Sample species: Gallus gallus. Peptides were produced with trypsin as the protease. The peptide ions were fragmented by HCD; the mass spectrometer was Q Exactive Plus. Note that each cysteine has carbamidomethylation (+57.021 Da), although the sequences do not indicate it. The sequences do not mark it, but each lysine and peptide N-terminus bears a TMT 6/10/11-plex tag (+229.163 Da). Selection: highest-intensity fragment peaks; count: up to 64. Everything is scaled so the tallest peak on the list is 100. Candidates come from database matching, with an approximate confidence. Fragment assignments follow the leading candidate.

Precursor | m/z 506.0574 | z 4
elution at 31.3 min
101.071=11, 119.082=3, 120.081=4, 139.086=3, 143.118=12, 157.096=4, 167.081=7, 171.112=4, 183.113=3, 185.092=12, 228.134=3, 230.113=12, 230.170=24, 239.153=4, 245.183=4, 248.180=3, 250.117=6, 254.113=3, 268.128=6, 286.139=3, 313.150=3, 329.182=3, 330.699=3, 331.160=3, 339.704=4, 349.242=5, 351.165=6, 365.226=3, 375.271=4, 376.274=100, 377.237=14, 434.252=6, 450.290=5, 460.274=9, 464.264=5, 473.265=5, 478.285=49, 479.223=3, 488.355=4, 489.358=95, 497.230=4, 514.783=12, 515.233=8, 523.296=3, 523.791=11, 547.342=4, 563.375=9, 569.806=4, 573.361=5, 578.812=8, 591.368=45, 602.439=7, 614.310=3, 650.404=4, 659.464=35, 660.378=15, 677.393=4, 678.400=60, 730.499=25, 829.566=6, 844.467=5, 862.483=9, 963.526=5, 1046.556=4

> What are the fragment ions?
376.27 (y1 +K), 489.36 (y2 +L), 245.18 (y2++), 602.44 (y3 +I), 659.46 (y4 +G), 730.50 (y5 +A), 829.57 (y6 +V), 377.24 (b1 +F), 478.29 (b2 +T), 591.37 (b3 +I), 678.40 (b4 +S), 862.48 (b6 +PS), 963.53 (b7 +T), 460.27 (b2-H2O), 573.36 (b3-H2O), 844.47 (b6-H2O), 349.24 (a1), 450.29 (a2), 563.38 (a3), 650.40 (a4), 143.12 (internal-VA-CO), 157.10 (internal-SP-CO), 167.08 (internal-SP-H2O), 171.11 (internal-VA), 185.09 (internal-SP), 228.13 (internal-QV), 230.11 (internal-TQ), 268.13 (internal-PST-H2O), 286.14 (internal-PST), 313.15 (internal-TTQ-H2O), 329.18 (internal-TQV), 331.16 (internal-TTQ), 614.31 (internal-PSTTQV), 101.07 (immonium Q), 120.08 (immonium F), 230.17 (tag ion)

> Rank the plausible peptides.
FTISPSTTQVAGILK, almost certain